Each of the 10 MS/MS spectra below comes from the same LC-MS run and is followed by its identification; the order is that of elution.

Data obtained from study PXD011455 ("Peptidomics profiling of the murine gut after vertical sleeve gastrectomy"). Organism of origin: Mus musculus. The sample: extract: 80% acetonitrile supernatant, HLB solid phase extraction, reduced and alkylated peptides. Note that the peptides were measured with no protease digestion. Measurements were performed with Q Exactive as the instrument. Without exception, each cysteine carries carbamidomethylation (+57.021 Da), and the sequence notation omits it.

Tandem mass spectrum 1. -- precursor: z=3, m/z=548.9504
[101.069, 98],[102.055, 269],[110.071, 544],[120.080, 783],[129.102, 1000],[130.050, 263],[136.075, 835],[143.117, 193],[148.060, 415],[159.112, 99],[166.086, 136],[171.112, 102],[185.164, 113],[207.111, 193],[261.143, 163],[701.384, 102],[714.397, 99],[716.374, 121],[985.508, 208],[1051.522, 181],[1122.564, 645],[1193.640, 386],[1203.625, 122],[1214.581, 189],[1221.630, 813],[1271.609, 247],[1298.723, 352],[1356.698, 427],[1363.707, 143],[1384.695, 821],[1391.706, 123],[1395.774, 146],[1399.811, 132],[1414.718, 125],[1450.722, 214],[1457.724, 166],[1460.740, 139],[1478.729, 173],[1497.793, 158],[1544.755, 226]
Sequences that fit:
  AVYKALSDHHVYLE: good, 90%
Elemental formula: C76H113N19O22; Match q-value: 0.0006
Annotation:
[101.069, 98] = ?,[102.055, 269] = imm E,[110.071, 544] = imm H,[120.080, 783] = ?,[129.102, 1000] = ?,[130.050, 263] = y(1)-H2O,[136.075, 835] = imm Y,[143.117, 193] = a(2),[148.060, 415] = y(1),[159.112, 99] = ?,[166.086, 136] = ?,[171.112, 102] = b(2),[185.164, 113] = ?,[207.111, 193] = ?,[261.143, 163] = y(2),[701.384, 102] = ?,[714.397, 99] = ?,[716.374, 121] = ?,[985.508, 208] = b(9),[1051.522, 181] = ?,[1122.564, 645] = b(10),[1193.640, 386] = a(11),[1203.625, 122] = b(11)-H2O,[1214.581, 189] = ?,[1221.630, 813] = b(11),[1271.609, 247] = ?,[1298.723, 352] = ?,[1356.698, 427] = a(12),[1363.707, 143] = ?,[1384.695, 821] = b(12),[1391.706, 123] = ?,[1395.774, 146] = ?,[1399.811, 132] = ?,[1414.718, 125] = ?,[1450.722, 214] = ?,[1457.724, 166] = ?,[1460.740, 139] = ?,[1478.729, 173] = ?,[1497.793, 158] = ?,[1544.755, 226] = ?

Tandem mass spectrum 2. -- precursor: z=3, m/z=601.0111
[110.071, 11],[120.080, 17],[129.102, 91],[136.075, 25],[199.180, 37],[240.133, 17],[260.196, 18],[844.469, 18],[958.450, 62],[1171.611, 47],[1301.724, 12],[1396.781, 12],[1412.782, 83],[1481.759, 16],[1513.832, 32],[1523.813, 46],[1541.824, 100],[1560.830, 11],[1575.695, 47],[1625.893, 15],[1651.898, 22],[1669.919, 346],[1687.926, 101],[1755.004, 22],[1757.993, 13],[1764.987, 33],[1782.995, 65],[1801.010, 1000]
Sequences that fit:
  TTAEREIVRDIKEKL: good, 90%
Elemental formula: C77H137N23O26; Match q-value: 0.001
Annotation:
[110.071, 11] = ?,[120.080, 17] = ?,[129.102, 91] = ?,[136.075, 25] = ?,[199.180, 37] = ?,[240.133, 17] = ?,[260.196, 18] = y(2),[844.469, 18] = ?,[958.450, 62] = ?,[1171.611, 47] = b(10),[1301.724, 12] = ?,[1396.781, 12] = ?,[1412.782, 83] = b(12),[1481.759, 16] = ?,[1513.832, 32] = a(13),[1523.813, 46] = b(13)-H2O,[1541.824, 100] = b(13),[1560.830, 11] = ?,[1575.695, 47] = ?,[1625.893, 15] = ?,[1651.898, 22] = b(14)-H2O,[1669.919, 346] = b(14),[1687.926, 101] = ?,[1755.004, 22] = ?,[1757.993, 13] = ?,[1764.987, 33] = ?,[1782.995, 65] = ?,[1801.010, 1000] = precursor

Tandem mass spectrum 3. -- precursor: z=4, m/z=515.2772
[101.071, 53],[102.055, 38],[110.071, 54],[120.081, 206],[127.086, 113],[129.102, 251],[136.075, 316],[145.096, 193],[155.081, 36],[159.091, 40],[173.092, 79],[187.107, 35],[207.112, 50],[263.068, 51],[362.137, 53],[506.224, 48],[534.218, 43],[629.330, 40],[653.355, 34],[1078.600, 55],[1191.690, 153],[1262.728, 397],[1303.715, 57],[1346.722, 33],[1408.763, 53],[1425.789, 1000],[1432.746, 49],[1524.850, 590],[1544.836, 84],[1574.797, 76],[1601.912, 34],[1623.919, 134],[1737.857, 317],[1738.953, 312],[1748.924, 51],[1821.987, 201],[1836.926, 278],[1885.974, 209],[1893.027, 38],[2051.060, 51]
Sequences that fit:
  TAM(ox)DVVYALKRQGRTLYG: good, 90%
Elemental formula: C90H148N26O27S; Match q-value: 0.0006
Annotation:
[101.071, 53] = imm Q,[102.055, 38] = ?,[110.071, 54] = ?,[120.081, 206] = ?,[127.086, 113] = ?,[129.102, 251] = ?,[136.075, 316] = imm Y,[145.096, 193] = a(2),[155.081, 36] = b(2)-H2O,[159.091, 40] = ?,[173.092, 79] = b(2),[187.107, 35] = ?,[207.112, 50] = ?,[263.068, 51] = M(ox)D internal,[362.137, 53] = M(ox)DV internal,[506.224, 48] = a(5),[534.218, 43] = b(5),[629.330, 40] = y(16)^3,[653.355, 34] = ?,[1078.600, 55] = y(9),[1191.690, 153] = y(10),[1262.728, 397] = y(11),[1303.715, 57] = ?,[1346.722, 33] = ?,[1408.763, 53] = y(12)-NH3,[1425.789, 1000] = y(12),[1432.746, 49] = ?,[1524.850, 590] = y(13),[1544.836, 84] = ?,[1574.797, 76] = ?,[1601.912, 34] = ?,[1623.919, 134] = y(14),[1737.857, 317] = ?,[1738.953, 312] = y(15),[1748.924, 51] = ?,[1821.987, 201] = y(16)-CH4SO,[1836.926, 278] = ?,[1885.974, 209] = y(16),[1893.027, 38] = y(17)-CH4SO,[2051.060, 51] = ?

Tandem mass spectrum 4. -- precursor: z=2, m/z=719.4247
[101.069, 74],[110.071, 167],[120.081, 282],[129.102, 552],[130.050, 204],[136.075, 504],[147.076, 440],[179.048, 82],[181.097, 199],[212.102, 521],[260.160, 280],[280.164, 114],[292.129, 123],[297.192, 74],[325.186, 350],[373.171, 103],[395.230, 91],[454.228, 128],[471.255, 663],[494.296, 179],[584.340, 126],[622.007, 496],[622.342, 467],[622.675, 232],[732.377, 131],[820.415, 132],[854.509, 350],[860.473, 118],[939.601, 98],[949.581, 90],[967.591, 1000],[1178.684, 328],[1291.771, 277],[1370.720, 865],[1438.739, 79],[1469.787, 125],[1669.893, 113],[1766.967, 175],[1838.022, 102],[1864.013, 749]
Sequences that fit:
  KVTIAQGGVLPNIQ: good, 90%
Elemental formula: C64H112N18O19; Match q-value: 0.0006
Annotation:
[101.069, 74] = imm Q,[110.071, 167] = ?,[120.081, 282] = ?,[129.102, 552] = ?,[130.050, 204] = y(1)-NH3,[136.075, 504] = ?,[147.076, 440] = y(1),[179.048, 82] = ?,[181.097, 199] = ?,[212.102, 521] = ?,[260.160, 280] = y(2),[280.164, 114] = ?,[292.129, 123] = ?,[297.192, 74] = ?,[325.186, 350] = LPN internal,[373.171, 103] = ?,[395.230, 91] = ?,[454.228, 128] = y(4)-NH3,[471.255, 663] = y(4),[494.296, 179] = ?,[584.340, 126] = y(5),[622.007, 496] = ?,[622.342, 467] = ?,[622.675, 232] = ?,[732.377, 131] = ?,[820.415, 132] = ?,[854.509, 350] = b(9),[860.473, 118] = ?,[939.601, 98] = a(10),[949.581, 90] = b(10)-H2O,[967.591, 1000] = b(10),[1178.684, 328] = b(12),[1291.771, 277] = b(13),[1370.720, 865] = ?,[1438.739, 79] = ?,[1469.787, 125] = ?,[1669.893, 113] = ?,[1766.967, 175] = ?,[1838.022, 102] = ?,[1864.013, 749] = ?

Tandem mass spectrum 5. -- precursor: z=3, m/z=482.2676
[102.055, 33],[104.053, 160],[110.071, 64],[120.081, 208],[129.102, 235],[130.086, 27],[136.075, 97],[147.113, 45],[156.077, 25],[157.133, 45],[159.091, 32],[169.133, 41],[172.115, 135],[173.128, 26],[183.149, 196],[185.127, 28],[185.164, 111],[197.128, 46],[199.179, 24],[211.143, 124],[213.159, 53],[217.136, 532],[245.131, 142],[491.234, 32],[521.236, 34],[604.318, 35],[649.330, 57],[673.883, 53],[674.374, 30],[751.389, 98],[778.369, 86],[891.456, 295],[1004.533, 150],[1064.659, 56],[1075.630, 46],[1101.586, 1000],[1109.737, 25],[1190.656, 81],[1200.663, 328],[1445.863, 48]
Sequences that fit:
  MIVPILEKMQDK: firm, 99%
Elemental formula: C64H113N15O18S2; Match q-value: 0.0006; Protein match: Scaffold protein ILK (Ilk, O55222); Protein positions: 441-452; Organism: Mus musculus
Annotation:
[102.055, 33] = imm E,[104.053, 160] = imm M,[110.071, 64] = ?,[120.081, 208] = ?,[129.102, 235] = y(1)-H2O,[130.086, 27] = y(1)-NH3,[136.075, 97] = ?,[147.113, 45] = y(1),[156.077, 25] = ?,[157.133, 45] = ?,[159.091, 32] = ?,[169.133, 41] = VP-CO internal,[172.115, 135] = ?,[173.128, 26] = ?,[183.149, 196] = PI-CO internal,[185.127, 28] = ?,[185.164, 111] = IV-CO internal,[197.128, 46] = VP internal,[199.179, 24] = ?,[211.143, 124] = PI internal,[213.159, 53] = IV internal,[217.136, 532] = a(2),[245.131, 142] = b(2),[491.234, 32] = ?,[521.236, 34] = y(4),[604.318, 35] = ?,[649.330, 57] = y(5),[673.883, 53] = ?,[674.374, 30] = ?,[751.389, 98] = ?,[778.369, 86] = y(6),[891.456, 295] = y(7),[1004.533, 150] = y(8),[1064.659, 56] = ?,[1075.630, 46] = ?,[1101.586, 1000] = y(9),[1109.737, 25] = ?,[1190.656, 81] = ?,[1200.663, 328] = y(10),[1445.863, 48] = ?

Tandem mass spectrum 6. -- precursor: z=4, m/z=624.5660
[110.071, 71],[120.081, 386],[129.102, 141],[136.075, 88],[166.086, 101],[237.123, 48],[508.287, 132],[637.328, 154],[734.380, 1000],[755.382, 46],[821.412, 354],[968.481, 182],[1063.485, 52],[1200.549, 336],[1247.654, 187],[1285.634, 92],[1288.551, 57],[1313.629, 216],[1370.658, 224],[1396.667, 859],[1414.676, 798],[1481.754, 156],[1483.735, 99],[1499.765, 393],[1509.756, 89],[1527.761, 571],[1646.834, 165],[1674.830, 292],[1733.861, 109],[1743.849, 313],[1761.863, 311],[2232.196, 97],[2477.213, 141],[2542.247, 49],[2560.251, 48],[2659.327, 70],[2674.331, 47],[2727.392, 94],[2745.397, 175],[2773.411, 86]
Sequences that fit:
  (ac)-SRGSSAGFDRHITIFSPEGRLY: good, 90%
Elemental formula: C110H167N33O34; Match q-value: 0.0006; Protein match: Proteasome subunit alpha type-6 (Psma6, Q9QUM9); Protein positions: 2-23; Organism: Mus musculus
Annotation:
[110.071, 71] = imm H,[120.081, 386] = imm F,[129.102, 141] = ?,[136.075, 88] = imm Y,[166.086, 101] = ?,[237.123, 48] = ?,[508.287, 132] = y(4),[637.328, 154] = y(5),[734.380, 1000] = y(6),[755.382, 46] = b(14)-H2O^2,[821.412, 354] = y(7),[968.481, 182] = y(8),[1063.485, 52] = b(10),[1200.549, 336] = b(11),[1247.654, 187] = ?,[1285.634, 92] = a(12),[1288.551, 57] = ?,[1313.629, 216] = b(12),[1370.658, 224] = ?,[1396.667, 859] = b(13)-H2O,[1414.676, 798] = b(13),[1481.754, 156] = ?,[1483.735, 99] = ?,[1499.765, 393] = a(14),[1509.756, 89] = b(14)-H2O,[1527.761, 571] = b(14),[1646.834, 165] = a(15),[1674.830, 292] = b(15),[1733.861, 109] = a(16),[1743.849, 313] = b(16)-H2O,[1761.863, 311] = b(16),[2232.196, 97] = ?,[2477.213, 141] = ?,[2542.247, 49] = ?,[2560.251, 48] = ?,[2659.327, 70] = ?,[2674.331, 47] = ?,[2727.392, 94] = ?,[2745.397, 175] = ?,[2773.411, 86] = ?

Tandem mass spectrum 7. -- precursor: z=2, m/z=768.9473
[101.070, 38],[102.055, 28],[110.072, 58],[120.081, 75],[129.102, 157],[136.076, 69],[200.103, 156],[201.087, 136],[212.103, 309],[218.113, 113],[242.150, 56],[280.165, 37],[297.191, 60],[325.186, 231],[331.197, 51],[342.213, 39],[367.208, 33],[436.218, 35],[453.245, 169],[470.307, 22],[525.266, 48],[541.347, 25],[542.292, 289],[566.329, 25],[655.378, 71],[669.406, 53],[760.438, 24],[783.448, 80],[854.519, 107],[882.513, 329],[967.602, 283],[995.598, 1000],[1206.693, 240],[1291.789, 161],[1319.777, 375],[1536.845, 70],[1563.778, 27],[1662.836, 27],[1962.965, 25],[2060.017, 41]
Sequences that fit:
  RVTIAQGGVLPNIQA: firm, 99%
Elemental formula: C67H117N21O20; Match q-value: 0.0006
Annotation:
[101.070, 38] = imm Q,[102.055, 28] = ?,[110.072, 58] = ?,[120.081, 75] = ?,[129.102, 157] = ?,[136.076, 69] = ?,[200.103, 156] = y(2)-H2O,[201.087, 136] = y(2)-NH3,[212.103, 309] = PN internal,[218.113, 113] = y(2),[242.150, 56] = IQ internal,[280.165, 37] = ?,[297.191, 60] = ?,[325.186, 231] = LPN internal,[331.197, 51] = y(3),[342.213, 39] = ?,[367.208, 33] = ?,[436.218, 35] = ?,[453.245, 169] = PNIQ internal,[470.307, 22] = b(4),[525.266, 48] = y(5)-NH3,[541.347, 25] = b(5),[542.292, 289] = y(5),[566.329, 25] = ?,[655.378, 71] = y(6),[669.406, 53] = b(6),[760.438, 24] = precursor-NH3^2,[783.448, 80] = b(8),[854.519, 107] = a(9),[882.513, 329] = b(9),[967.602, 283] = a(10),[995.598, 1000] = b(10),[1206.693, 240] = b(12),[1291.789, 161] = a(13),[1319.777, 375] = b(13),[1536.845, 70] = ?,[1563.778, 27] = ?,[1662.836, 27] = ?,[1962.965, 25] = ?,[2060.017, 41] = ?

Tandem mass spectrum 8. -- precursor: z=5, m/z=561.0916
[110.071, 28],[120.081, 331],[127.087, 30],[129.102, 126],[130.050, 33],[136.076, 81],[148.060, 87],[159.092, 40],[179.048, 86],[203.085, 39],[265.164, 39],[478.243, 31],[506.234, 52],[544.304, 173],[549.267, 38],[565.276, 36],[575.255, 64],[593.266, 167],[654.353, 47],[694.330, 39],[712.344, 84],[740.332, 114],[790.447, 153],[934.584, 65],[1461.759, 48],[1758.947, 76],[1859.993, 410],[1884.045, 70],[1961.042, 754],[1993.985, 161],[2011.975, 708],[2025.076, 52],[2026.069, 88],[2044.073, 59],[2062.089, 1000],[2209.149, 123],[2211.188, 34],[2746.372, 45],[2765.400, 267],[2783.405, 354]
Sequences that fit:
  ERGYSFTTTAEREIVRDIKEKLC: good, 90%
Elemental formula: C120H197N35O40S; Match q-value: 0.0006
Annotation:
[110.071, 28] = ?,[120.081, 331] = imm F,[127.087, 30] = ?,[129.102, 126] = ?,[130.050, 33] = ?,[136.076, 81] = imm Y,[148.060, 87] = ?,[159.092, 40] = ?,[179.048, 86] = y(1),[203.085, 39] = ?,[265.164, 39] = ?,[478.243, 31] = a(4),[506.234, 52] = b(4),[544.304, 173] = ?,[549.267, 38] = y(4),[565.276, 36] = ?,[575.255, 64] = b(5)-H2O,[593.266, 167] = b(5),[654.353, 47] = y(16)^3,[694.330, 39] = ?,[712.344, 84] = a(6),[740.332, 114] = b(6),[790.447, 153] = y(6),[934.584, 65] = ?,[1461.759, 48] = ?,[1758.947, 76] = y(14),[1859.993, 410] = y(15),[1884.045, 70] = ?,[1961.042, 754] = y(16),[1993.985, 161] = ?,[2011.975, 708] = b(17),[2025.076, 52] = ?,[2026.069, 88] = ?,[2044.073, 59] = y(17)-H2O,[2062.089, 1000] = y(17),[2209.149, 123] = y(18),[2211.188, 34] = ?,[2746.372, 45] = ?,[2765.400, 267] = ?,[2783.405, 354] = ?

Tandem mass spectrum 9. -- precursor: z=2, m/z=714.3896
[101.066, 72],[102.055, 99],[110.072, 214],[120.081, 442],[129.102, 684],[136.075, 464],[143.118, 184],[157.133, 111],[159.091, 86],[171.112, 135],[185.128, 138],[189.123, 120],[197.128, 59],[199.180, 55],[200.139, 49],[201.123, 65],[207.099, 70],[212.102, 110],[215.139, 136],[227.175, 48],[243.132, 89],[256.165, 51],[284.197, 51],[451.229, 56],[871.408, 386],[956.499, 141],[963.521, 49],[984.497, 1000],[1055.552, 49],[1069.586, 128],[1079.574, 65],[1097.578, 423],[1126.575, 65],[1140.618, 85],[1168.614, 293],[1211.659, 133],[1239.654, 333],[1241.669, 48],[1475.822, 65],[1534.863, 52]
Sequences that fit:
  MRYVASYLLAALG: firm, 99%
Elemental formula: C66H106N16O17S; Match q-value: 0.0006
Annotation:
[101.066, 72] = ?,[102.055, 99] = ?,[110.072, 214] = ?,[120.081, 442] = ?,[129.102, 684] = ?,[136.075, 464] = imm Y,[143.118, 184] = ?,[157.133, 111] = LA-CO internal,[159.091, 86] = ?,[171.112, 135] = y(2)-H2O,[185.128, 138] = LA internal,[189.123, 120] = y(2),[197.128, 59] = ?,[199.180, 55] = LL-CO internal,[200.139, 49] = ?,[201.123, 65] = ?,[207.099, 70] = ?,[212.102, 110] = ?,[215.139, 136] = ?,[227.175, 48] = LL internal,[243.132, 89] = ?,[256.165, 51] = LAA internal,[284.197, 51] = ?,[451.229, 56] = ?,[871.408, 386] = b(7),[956.499, 141] = a(8),[963.521, 49] = ?,[984.497, 1000] = b(8),[1055.552, 49] = ?,[1069.586, 128] = a(9),[1079.574, 65] = b(9)-H2O,[1097.578, 423] = b(9),[1126.575, 65] = ?,[1140.618, 85] = y(11),[1168.614, 293] = b(10),[1211.659, 133] = a(11),[1239.654, 333] = b(11),[1241.669, 48] = ?,[1475.822, 65] = ?,[1534.863, 52] = ?

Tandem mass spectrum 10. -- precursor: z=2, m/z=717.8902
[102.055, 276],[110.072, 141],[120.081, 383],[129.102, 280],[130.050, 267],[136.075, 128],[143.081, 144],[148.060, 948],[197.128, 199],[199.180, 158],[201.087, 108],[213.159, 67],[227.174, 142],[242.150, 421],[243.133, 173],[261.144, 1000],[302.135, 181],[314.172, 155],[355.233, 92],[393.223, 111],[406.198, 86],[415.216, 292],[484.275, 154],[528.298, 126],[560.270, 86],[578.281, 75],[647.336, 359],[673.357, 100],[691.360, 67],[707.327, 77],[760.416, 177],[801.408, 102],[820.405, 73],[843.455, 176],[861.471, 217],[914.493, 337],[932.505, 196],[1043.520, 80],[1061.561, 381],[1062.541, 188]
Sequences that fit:
  AAVLEYLTAEILE: firm, 99%
Elemental formula: C66H107N13O22; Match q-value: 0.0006
Annotation:
[102.055, 276] = imm E,[110.072, 141] = ?,[120.081, 383] = ?,[129.102, 280] = ?,[130.050, 267] = y(1)-H2O,[136.075, 128] = imm Y,[143.081, 144] = b(2),[148.060, 948] = y(1),[197.128, 199] = ?,[199.180, 158] = IL-CO internal,[201.087, 108] = AE internal,[213.159, 67] = VL internal,[227.174, 142] = IL internal,[242.150, 421] = b(3),[243.133, 173] = y(2)-H2O,[261.144, 1000] = y(2),[302.135, 181] = TAE internal,[314.172, 155] = AEI internal,[355.233, 92] = b(4),[393.223, 111] = ?,[406.198, 86] = LEY internal,[415.216, 292] = LTAE internal,[484.275, 154] = b(5),[528.298, 126] = ?,[560.270, 86] = ?,[578.281, 75] = ?,[647.336, 359] = b(6),[673.357, 100] = ?,[691.360, 67] = ?,[707.327, 77] = ?,[760.416, 177] = b(7),[801.408, 102] = ?,[820.405, 73] = ?,[843.455, 176] = b(8)-H2O,[861.471, 217] = b(8),[914.493, 337] = b(9)-H2O,[932.505, 196] = b(9),[1043.520, 80] = ?,[1061.561, 381] = ?,[1062.541, 188] = y(9)-H2O